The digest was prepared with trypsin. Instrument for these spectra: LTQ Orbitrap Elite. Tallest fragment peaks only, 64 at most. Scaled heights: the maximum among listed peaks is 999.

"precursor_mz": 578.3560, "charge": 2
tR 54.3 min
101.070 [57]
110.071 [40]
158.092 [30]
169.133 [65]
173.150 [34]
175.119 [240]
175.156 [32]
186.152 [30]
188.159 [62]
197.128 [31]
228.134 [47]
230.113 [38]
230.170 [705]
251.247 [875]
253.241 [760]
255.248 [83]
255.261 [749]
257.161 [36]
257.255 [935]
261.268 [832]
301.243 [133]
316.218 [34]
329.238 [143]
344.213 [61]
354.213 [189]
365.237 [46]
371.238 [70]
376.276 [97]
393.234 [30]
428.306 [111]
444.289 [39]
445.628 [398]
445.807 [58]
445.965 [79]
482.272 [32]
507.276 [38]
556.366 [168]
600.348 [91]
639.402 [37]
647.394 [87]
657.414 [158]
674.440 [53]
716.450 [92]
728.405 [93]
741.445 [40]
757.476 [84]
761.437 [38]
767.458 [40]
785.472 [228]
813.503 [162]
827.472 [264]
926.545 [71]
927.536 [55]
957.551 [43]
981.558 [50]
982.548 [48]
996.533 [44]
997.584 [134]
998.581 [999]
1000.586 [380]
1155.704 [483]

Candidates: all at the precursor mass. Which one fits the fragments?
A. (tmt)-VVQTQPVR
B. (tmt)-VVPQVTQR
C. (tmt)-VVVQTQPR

Option A, (tmt)-VVQTQPVR. Series b and y, matched ions: 10 for A, 5 for B and 5 for C.

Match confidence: 0.99
Annotation: y1 (175.119); y3 (371.238); y5 (600.348); y6 (728.405); y7 (827.472); b1 (329.238); b2 (428.306); b3 (556.366); b4 (657.414); b5 (785.472); y1-NH3 (158.092); y2-NH3 (257.161); y3-NH3 (354.213); y4-NH3 (482.272); b4-H2O (639.402); b5-H2O (767.458); a1 (301.243); a5 (757.476); p (1155.704); imm(Q) (101.070); tag ion (230.170)